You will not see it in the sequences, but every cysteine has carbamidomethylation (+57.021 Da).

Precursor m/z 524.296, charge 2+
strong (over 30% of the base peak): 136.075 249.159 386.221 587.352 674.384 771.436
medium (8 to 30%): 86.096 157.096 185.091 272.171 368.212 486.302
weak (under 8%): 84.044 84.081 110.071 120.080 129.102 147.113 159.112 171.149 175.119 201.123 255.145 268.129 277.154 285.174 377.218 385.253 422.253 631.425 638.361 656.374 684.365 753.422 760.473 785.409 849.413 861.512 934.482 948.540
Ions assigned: {"175.119": "y1", "272.171": "y2", "385.253": "y3", "486.302": "y4", "587.352": "y5", "674.384": "y6", "771.436": "y7", "386.221": "y7^2+", "277.154": "b2", "255.145": "y2-NH3", "285.174": "y5-H2O^2+", "656.374": "y6-H2O", "753.422": "y7-H2O", "377.218": "y7-H2O^2+", "249.159": "a2", "157.096": "internal PS-CO", "185.091": "internal PS", "86.096": "imm L/I", "136.075": "imm Y"}
Possible peptides:
1. LYPSTTLPR (99%)
Mods: none
Elemental formula: C48H78N12O14
Calculated monoisotopic mass: 1046.5760 Da
Explained intensity: 84%
Bond coverage: 7 of 8
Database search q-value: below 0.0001
From protein: Bacterial alpha-2-macroglobulin MG10 domain-containing protein (TGME49_288000, S8EWM8)
Location: 1650-1658
Stretches of unproven order: L1-Y2

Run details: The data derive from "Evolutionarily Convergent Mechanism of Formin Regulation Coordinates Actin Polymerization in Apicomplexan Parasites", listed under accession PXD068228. Taxonomy: Toxoplasma gondii ME49. Sample conditions: strain: ME49; extract: in-gel tryptic digest. Proteins were subjected to digestion with trypsin. Acquisition was done on Orbitrap Eclipse.